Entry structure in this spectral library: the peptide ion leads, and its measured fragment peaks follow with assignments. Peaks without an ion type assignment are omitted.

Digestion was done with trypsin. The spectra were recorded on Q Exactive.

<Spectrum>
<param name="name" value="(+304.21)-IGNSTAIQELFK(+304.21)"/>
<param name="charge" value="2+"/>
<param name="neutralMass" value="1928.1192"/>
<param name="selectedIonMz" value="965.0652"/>
<mz_array>305.210 390.300 418.292 451.316 475.315 589.359 598.379 676.389 711.468 777.441 820.483 830.460 840.510 848.466 956.560 961.557 968.566 1089.616 1218.662 1511.823</mz_array>
<intensity_array>43 19 100 68 10 18 34 20 20 19 7 9 7 47 9 34 10 20 20 9</intensity_array>
<label>"intact tag" "a1" "b1" "y1" "b2" "b3" "y2" "b4" "y3" "b5" "a6" "b6-H2O" "y4" "b6" "parent-NH3(2+)" "b7" "y5" "b8" "b9" "y11"</label>
</Spectrum>
Chance of being right: 0.99

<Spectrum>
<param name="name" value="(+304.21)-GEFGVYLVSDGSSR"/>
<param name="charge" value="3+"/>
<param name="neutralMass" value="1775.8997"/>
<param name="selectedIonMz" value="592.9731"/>
<mz_array>112.087 136.075 158.092 175.119 245.124 249.159 277.154 305.208 362.229 406.202 463.277 491.273 521.229 608.261 638.340 695.358 707.330 766.435 794.428 820.413 957.490 983.478</mz_array>
<intensity_array>3 100 9 16 4 15 4 8 8 52 8 25 13 56 13 60 40 18 45 18 20 8</intensity_array>
<label>"immonium R-NH3" "immonium Y" "y1-NH3" "y1" "y2-NH3" "int YL-CO" "int YL" "intact tag" "b1" "y4" "a2" "b2" "y5" "y6" "b3" "b4" "y7" "a5" "b5" "y8" "b6" "y9"</label>
</Spectrum>
Chance of being right: 0.99